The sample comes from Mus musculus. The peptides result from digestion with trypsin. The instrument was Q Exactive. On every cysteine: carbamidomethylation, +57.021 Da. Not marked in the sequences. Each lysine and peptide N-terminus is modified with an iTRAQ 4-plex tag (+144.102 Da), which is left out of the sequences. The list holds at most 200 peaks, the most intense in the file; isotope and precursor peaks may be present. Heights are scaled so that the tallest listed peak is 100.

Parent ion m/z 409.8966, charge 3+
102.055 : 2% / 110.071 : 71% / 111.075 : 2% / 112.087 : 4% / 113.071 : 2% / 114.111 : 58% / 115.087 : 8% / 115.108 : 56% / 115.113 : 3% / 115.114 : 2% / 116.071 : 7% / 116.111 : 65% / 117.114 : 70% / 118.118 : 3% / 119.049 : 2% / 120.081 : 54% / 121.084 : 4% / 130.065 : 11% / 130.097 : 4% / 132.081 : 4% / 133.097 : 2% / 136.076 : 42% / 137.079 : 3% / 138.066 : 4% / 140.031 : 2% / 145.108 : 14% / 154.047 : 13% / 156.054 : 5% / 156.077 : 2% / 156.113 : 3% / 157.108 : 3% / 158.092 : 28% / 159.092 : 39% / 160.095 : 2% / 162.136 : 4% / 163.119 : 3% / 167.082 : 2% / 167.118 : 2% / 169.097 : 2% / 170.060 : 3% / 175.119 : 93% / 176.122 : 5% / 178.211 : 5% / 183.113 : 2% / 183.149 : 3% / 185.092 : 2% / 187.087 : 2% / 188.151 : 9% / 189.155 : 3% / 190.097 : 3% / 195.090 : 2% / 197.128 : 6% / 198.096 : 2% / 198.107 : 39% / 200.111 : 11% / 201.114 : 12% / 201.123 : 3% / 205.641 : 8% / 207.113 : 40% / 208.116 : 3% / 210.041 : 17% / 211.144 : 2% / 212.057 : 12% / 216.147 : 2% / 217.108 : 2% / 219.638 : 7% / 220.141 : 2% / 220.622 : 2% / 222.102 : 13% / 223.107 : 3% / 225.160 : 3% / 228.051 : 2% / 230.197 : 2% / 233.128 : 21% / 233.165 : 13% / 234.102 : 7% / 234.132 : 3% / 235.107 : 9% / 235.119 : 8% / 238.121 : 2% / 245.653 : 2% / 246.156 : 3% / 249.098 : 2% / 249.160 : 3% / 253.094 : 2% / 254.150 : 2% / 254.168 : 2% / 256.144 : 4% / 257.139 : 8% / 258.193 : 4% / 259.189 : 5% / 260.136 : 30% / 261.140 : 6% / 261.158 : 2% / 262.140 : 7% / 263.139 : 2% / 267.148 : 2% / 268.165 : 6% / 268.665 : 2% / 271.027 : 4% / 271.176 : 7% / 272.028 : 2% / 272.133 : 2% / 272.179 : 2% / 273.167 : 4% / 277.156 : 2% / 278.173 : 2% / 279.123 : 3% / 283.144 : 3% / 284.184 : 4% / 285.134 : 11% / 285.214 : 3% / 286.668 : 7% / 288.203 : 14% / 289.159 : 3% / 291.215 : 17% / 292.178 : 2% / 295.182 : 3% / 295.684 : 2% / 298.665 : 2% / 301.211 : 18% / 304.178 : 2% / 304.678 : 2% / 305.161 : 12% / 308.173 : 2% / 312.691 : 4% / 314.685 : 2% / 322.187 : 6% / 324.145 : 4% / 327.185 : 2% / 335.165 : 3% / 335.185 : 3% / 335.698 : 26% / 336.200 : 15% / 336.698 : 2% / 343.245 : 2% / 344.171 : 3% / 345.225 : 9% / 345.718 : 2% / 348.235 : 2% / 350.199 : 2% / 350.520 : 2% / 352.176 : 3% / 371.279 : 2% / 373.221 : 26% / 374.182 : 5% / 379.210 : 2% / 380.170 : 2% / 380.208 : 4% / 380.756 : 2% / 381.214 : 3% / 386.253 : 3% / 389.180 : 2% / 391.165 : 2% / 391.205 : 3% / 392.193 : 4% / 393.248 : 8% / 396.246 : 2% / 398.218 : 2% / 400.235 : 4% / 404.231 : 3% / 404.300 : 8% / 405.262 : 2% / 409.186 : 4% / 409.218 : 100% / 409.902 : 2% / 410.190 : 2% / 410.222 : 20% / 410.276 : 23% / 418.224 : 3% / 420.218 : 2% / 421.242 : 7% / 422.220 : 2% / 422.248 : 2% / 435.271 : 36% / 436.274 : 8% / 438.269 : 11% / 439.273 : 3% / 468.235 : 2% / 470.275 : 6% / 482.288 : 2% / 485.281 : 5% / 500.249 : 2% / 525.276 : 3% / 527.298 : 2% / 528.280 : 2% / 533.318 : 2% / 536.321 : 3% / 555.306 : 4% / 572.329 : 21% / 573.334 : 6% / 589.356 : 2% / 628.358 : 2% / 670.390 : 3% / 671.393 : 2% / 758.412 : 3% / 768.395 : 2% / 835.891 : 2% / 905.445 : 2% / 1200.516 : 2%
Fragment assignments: y_1 175.119, y_2 288.203, y_3 435.271, y_4 572.329, y_4++ 286.668, y_5 758.412, b_1 260.136, b_2 373.221, b_3 470.275, y_1-H2O 157.108, y_1-NH3 158.092, y_2-NH3 271.176, y_4-NH3 555.306, a_2 345.225, internal LP-CO 183.149, internal LP 211.144, internal FL-CO 233.165, internal HF-CO 257.139, internal FL 261.158, internal HF 285.134, internal WH 324.145, internal HFL 398.218, imm(H) 110.071, imm(R-NH3) 112.087, imm(F) 120.081, imm(W) 159.092, cleaved tag 145.108, reporter ion 114.111, reporter ion 115.108, reporter ion 115.113, reporter ion 115.114, reporter ion 116.111, reporter ion 117.114, imm(H) iso1 111.075, reporter ion iso1 118.118, imm(F) iso1 121.084, imm(W) iso1 160.095, y_1 iso1 176.122, b_1 iso1 261.140, y_2-NH3 iso1 272.179, y_3 iso1 436.274, y_4 iso1 573.334
Rank 1: DLPWHFLR (confidence 99%)
Formula: C57[13C]3H86N15[15N]O12
Protein's organism: Mus musculus
Neutral mass: 1226.668 Da